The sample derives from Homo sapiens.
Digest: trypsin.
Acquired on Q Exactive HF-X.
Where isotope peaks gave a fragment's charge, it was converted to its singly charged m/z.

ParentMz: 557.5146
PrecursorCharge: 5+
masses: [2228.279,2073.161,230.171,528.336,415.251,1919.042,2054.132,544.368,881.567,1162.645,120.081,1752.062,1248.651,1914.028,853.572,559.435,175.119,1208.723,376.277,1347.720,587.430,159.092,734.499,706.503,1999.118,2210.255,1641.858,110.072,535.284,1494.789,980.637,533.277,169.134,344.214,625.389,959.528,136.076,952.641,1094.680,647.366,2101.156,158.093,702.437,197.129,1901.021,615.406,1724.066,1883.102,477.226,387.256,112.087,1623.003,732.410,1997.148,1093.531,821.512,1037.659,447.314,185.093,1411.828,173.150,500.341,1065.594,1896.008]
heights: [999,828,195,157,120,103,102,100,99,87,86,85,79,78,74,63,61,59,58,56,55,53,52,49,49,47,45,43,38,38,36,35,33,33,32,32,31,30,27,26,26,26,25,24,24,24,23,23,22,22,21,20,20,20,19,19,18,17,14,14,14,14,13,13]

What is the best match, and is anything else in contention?
(tmt)-NALPPVLTTVNGQSPPEHSAPAK(tmt)
How sure: 99%

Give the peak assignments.
110.072 imm(H), 230.171 cleaved tag, 344.214 b1, 376.277 y1, 387.256 a2, 415.251 b2, 447.314 y2, 500.341 a3, 528.336 b3, 544.368 y3, 615.406 y4, 625.389 b4, 702.437 y5, 821.512 b6, 1065.594 y8, 1162.645 y9

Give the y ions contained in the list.
y1, y2, y3, y4, y5, y8 and y9.